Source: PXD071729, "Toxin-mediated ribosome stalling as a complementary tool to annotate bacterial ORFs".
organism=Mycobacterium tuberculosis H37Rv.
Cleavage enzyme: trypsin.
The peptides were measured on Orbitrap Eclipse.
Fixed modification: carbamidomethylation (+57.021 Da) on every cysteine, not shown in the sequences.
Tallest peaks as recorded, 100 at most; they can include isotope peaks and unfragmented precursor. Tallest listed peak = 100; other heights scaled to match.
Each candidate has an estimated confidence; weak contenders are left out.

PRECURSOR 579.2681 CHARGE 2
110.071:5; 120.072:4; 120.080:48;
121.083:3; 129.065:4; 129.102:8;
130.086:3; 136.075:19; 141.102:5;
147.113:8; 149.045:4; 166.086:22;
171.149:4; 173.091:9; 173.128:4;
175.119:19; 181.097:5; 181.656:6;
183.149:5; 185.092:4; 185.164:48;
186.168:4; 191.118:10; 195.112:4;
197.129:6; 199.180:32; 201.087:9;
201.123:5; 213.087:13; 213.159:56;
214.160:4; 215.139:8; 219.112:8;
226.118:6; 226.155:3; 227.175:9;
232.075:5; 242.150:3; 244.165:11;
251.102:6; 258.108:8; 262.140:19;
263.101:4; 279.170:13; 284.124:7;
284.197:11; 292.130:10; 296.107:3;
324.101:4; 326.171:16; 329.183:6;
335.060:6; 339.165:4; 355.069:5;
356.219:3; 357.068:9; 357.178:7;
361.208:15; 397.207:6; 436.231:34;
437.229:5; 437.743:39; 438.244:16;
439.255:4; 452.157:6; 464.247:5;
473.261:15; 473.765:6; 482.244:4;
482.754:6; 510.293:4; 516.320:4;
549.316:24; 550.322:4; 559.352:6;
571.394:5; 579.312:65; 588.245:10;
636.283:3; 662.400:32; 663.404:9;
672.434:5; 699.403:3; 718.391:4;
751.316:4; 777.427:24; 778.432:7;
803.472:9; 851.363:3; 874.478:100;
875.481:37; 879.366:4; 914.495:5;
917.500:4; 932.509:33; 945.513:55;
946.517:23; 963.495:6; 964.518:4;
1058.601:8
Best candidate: AEGVACYQLF - very likely
Molecular formula: C52H76N12O16S | Intensity explained: 13% | Cleavages seen: 6 of 9 | Neutral mass: 1156.522 Da
Peak labels: y1 (166.09); y2 (279.17); b2 (201.09); b3 (258.11); b4 (357.18); b6 (588.25); b8 (879.37); b4-H2O (339.17); a2 (173.09); a4 (329.18); imm F (120.08); imm Y (136.08); imm F 13C (121.08)